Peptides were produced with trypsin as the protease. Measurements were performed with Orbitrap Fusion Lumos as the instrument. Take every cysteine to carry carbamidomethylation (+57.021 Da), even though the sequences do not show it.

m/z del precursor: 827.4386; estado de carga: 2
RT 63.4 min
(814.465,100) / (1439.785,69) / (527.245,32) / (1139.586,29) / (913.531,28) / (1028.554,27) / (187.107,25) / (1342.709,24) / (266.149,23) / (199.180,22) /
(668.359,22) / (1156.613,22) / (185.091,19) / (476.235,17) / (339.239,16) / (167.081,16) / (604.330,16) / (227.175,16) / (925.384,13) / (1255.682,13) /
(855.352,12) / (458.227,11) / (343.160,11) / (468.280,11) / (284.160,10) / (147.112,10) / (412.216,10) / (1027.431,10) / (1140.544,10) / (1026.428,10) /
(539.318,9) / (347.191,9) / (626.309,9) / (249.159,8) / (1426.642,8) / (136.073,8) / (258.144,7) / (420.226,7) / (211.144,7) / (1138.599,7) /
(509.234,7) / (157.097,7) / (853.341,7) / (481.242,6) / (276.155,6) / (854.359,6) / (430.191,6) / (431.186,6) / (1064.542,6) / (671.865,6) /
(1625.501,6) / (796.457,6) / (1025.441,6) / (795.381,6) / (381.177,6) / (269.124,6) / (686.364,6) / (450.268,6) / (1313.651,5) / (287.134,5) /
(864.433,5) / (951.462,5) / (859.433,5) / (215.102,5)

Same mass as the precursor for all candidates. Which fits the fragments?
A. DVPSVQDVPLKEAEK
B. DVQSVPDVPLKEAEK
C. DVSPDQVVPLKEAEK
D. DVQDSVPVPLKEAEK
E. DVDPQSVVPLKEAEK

Selected: A, DVPSVQDVPLKEAEK. Matched b and y fragment ions: 15 for A, 13 for B, 10 for C, 10 for D and 9 for E.

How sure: near certain
Fragment assignments: 147.112 is y1 | 157.097 is int(PS-CO) | 167.081 is int(PS-H2O) | 185.091 is int(PS) | 187.107 is a2 | 211.144 is int(PL) | 215.102 is b2 | 258.144 is y2-H2O | 276.155 is y2 | 284.160 is a3 | 339.239 is int(PLK) | 343.160 is int(VQD) | 347.191 is y3 | 381.177 is b4-H2O | 412.216 is int(PSVQ) | 430.191 is int(SVQD) | 458.227 is y4-H2O | 468.280 is int(PLKE) | 476.235 is y4 | 527.245 is int(PSVQD) | 539.318 is int(PLKEA) | 604.330 is y5 | 626.309 is b6 | 668.359 is int(PLKEAE) | 671.865 is y12++ | 796.457 is y7-H2O | 814.465 is y7 | 913.531 is y8 | 1028.554 is y9 | 1138.599 is y10-H2O | 1139.586 is y10-NH3 | 1156.613 is y10 | 1255.682 is y11 | 1342.709 is y12 | 1439.785 is y13